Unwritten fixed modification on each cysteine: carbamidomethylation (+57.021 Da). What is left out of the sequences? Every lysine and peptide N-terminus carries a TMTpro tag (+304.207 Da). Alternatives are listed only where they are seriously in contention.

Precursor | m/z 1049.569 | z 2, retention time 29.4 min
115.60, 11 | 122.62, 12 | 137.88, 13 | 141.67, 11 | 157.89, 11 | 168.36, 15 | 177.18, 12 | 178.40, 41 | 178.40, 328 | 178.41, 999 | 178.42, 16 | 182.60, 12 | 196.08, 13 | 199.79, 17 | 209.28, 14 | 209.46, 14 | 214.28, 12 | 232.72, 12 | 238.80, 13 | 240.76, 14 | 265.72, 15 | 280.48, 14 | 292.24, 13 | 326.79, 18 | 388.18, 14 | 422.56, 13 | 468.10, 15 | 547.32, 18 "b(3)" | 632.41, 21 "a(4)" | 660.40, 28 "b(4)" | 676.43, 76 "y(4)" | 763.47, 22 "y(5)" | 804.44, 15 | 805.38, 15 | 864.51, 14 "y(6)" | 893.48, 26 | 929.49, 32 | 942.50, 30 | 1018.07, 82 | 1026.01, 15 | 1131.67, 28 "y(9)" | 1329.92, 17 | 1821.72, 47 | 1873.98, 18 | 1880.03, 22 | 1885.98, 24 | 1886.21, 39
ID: GANIM[Oxidation]CPGLTSPGAK
Match probability: 90%
Molecular formula: C77[13C]14H154N20[15N]4O27S2
Matched intensity: 9%
Bond coverage: 6 of 14
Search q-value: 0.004
Observed mass: 2097.123 Da

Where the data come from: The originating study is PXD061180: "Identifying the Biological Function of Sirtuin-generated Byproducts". The sample comes from Homo sapiens. Sample details: strain: HCT116; material: cell lysate; extract: soluble fraction after 48-58 °C heat gradient; multiplexed treatments: water control, O-acetyl-ADP-ribose, ADP-ribose, nicotinamide, NAD, AMP (1 mM each). Digestion of the proteins employed trypsin. MS2 spectra: HCD, acquired on Orbitrap Fusion Lumos.